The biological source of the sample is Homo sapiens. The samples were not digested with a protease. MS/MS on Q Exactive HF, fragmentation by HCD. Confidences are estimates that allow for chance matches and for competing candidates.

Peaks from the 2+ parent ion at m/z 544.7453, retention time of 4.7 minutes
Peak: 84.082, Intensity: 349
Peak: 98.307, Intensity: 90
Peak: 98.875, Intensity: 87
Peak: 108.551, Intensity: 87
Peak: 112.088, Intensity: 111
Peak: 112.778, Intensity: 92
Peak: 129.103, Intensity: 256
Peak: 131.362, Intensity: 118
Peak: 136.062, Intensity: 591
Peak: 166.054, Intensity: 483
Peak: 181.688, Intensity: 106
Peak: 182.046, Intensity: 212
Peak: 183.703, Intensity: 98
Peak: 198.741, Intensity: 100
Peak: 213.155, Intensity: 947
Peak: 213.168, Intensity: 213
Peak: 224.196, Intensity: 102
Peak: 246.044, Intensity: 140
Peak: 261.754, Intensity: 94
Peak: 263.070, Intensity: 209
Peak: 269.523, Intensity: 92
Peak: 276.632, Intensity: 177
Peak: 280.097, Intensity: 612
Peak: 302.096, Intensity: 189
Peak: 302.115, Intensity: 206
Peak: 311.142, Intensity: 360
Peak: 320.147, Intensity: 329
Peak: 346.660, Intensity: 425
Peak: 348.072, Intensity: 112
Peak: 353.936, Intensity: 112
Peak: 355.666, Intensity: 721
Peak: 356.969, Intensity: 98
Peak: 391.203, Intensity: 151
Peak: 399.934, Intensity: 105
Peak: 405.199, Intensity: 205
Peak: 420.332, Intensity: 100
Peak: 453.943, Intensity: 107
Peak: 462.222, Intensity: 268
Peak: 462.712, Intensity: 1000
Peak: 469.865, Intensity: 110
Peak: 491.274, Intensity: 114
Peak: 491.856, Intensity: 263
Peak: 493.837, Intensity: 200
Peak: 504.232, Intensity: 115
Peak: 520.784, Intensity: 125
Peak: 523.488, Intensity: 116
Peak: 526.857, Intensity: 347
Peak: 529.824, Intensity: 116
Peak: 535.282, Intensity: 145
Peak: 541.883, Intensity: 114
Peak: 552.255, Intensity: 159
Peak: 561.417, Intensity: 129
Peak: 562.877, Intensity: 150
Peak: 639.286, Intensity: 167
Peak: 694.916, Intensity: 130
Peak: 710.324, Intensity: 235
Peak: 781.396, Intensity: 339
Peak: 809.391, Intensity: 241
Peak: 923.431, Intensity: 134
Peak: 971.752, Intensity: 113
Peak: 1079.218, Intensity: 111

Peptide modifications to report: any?
Yes, it bears oxidation on M9.

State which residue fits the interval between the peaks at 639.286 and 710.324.
A residue mass of 71.037, that of alanine (A), matches the observed gap of 71.038.

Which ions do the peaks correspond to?
112.088	imm R-NH3
166.054	y1
263.070	y2-NH3
276.632	b4(2+)
280.097	y2
311.142	b5-H2O(2+)
320.147	b5(2+)
346.660	b6-H2O(2+)
355.666	b6(2+)
405.199	b7(2+)
462.222	b8(2+)
552.255	b4
639.286	b5
710.324	b6
781.396	a7
809.391	b7
923.431	b8

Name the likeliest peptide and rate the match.
#1 REEHSAVNM[Oxidation] (prob. 99%)

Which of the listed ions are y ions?
y1 and y2.

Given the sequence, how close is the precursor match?
Computed m/z 544.7431, giving +4.0 ppm error.

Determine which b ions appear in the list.
b4, b5, b6, b7 and b8.